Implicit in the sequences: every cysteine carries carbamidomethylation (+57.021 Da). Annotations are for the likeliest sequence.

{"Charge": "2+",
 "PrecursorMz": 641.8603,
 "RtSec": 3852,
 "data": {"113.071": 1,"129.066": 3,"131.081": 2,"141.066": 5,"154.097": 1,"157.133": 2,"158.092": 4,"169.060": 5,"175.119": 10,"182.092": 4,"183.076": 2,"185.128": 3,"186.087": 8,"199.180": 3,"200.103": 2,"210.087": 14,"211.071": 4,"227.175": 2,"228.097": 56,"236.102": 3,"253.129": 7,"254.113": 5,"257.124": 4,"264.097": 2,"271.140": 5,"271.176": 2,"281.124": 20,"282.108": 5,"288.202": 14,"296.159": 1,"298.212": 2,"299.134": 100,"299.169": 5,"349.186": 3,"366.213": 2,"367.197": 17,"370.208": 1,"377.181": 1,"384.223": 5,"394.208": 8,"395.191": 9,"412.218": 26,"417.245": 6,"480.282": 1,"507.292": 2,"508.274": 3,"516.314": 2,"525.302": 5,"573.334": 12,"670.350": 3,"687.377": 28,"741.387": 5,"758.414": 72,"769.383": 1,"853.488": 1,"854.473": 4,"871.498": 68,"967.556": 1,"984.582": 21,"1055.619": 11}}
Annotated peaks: y1 at 175.119; y2 at 288.202; y3 at 417.245; y4 at 516.314; y5 at 573.334; y6 at 687.377; y7 at 758.414; y8 at 871.498; y9 at 984.582; y10 at 1055.619; b2 at 228.097; b3 at 299.134; b4 at 412.218; b5 at 525.302; y1-NH3 at 158.092; y2-NH3 at 271.176; y6-NH3 at 670.350; y7-NH3 at 741.387; y8-H2O at 853.488; y8-NH3 at 854.473; y9-NH3 at 967.556; b2-H2O at 210.087; b2-NH3 at 211.071; b3-H2O at 281.124; b3-NH3 at 282.108; b4-H2O at 394.208; b4-NH3 at 395.191; b5-H2O at 507.292; b5-NH3 at 508.274; a2 at 200.103; a3 at 271.140; a4 at 384.223; int AL-CO at 157.133; int AL at 185.128; int NA at 186.087; int LL-CO at 199.180; int LL at 227.175; int ALL at 298.212; int NAL at 299.169
Best candidate: (ac)-ANALLANGVELR
Chance of being right: 99%
Elemental formula: C55H95N17O18; Calculated mass: 1281.7041 Da; Error: +1.5 ppm; Matched intensity: 89%; Cleavages seen: 10 of 11; Protein: Tumor necrosis factor (TNF, P01375); Protein's organism: Homo sapiens; Observed mass: 1281.706 Da; Residues whose order the peaks leave open: A1-N2

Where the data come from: The sample under study is from Homo sapiens. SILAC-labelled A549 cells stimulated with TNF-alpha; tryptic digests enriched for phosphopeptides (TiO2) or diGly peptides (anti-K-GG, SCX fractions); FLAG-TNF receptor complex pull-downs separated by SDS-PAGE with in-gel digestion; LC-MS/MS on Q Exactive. The sample: strain: A549; material: cells; treatment: TNF-alpha; extract: FLAG-TNF receptor complex pull-down, in-gel digestion; method: SILAC labelling; fraction: 8. Cleavage enzyme: trypsin. Method used for fragmentation: HCD.